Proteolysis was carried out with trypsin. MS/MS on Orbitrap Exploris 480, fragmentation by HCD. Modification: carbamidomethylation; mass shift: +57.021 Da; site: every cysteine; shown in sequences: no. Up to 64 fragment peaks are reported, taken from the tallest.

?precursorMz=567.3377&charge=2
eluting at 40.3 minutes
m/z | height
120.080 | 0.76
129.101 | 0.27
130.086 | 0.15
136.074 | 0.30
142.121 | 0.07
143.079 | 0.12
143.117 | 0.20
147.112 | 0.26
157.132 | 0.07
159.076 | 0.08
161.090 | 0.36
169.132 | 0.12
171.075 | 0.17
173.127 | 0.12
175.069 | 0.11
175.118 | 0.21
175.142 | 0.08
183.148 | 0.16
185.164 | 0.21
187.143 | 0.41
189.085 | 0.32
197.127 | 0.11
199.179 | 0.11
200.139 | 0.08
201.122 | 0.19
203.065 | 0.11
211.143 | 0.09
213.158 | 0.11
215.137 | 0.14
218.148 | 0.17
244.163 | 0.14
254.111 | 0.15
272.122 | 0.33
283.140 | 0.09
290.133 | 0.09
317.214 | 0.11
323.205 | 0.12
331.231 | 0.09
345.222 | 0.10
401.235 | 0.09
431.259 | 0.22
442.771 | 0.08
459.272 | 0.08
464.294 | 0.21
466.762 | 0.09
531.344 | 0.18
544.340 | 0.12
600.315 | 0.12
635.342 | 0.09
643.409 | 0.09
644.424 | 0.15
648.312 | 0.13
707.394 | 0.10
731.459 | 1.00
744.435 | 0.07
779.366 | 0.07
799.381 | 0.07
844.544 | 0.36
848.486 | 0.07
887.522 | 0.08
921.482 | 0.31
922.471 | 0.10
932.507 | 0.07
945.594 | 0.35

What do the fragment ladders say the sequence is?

The precursor m/z of 567.3377 at charge 2+ translates to a neutral mass of 1132.661 Da.

y ions, from the C-terminus, starting at water plus a proton (19.018):
y1 147.112: +128.094 = K
y2 218.148: +71.036 = A
y3 331.231: +113.083 = L/I
y5 531.344: +200.113 = perhaps L/I + S, or T + V (order unknown)
y6 644.424: +113.080 = L/I
y7 731.459: +87.035 = S
y8 844.544: +113.085 = L/I
y9 945.594: +101.050 = T
MH+ exceeds the last y ion by 188.07, corresponding to perhaps G + M, or S + T (order unknown)

b series, read from the N-terminus, starting from a proton (1.007):
b2 189.085: +188.078 = perhaps G + M, or S + T (order unknown)
b3 290.133: +101.048 = T

Result: [gap 188.078]TLSL[gap 200.113]LAK, incomplete where a mass is shown. Any L could be I.

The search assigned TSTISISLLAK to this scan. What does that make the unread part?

- TS: calculated 188.080, observed 188.078
- SL: calculated 200.116, observed 200.113
The peptide's calculated mass is 1132.670 Da.

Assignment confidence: 90%
Ion assignments: 147.112 (y1 +K), 218.148 (y2 +A), 331.231 (y3 +L), 531.344 (y5 +SL), 644.424 (y6 +I), 731.459 (y7 +S), 844.544 (y8 +I), 945.594 (y9 +T), 189.085 (b2 +TS), 290.133 (b3 +T), 129.101 (y1-H2O), 130.086 (y1-NH3), 200.139 (y2-H2O), 201.122 (y2-NH3), 464.294 (y9-H2O^2), 171.075 (b2-H2O), 272.122 (b3-H2O), 161.090 (a2), 401.235 (internal ISIS)